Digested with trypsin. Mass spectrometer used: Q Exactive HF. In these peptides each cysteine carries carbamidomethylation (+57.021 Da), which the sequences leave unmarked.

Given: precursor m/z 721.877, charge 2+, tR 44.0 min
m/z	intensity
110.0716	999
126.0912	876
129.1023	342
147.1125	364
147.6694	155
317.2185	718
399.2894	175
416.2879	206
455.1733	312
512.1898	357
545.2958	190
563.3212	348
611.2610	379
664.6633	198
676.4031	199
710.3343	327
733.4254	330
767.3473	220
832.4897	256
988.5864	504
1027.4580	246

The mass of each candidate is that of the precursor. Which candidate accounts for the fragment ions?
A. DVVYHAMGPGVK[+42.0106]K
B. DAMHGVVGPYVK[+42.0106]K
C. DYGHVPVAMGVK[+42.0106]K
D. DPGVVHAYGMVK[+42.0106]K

B
For the b and y ions, the match counts are 4 for A, 14 for B, 4 for C and 4 for D.

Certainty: 0.99
Peak labels:
110.0716 Imm-H
126.0912 Imm-K(ac)-NH3
129.1023 y1-H2O
147.1125 y1
317.2185 y2
416.2879 y3
455.1733 b4
512.1898 b5
563.3212 y10(2+)
611.2610 b6
676.4031 y5
710.3343 b7
733.4254 y6
767.3473 b8
832.4897 y7
988.5864 y9
1027.4580 b10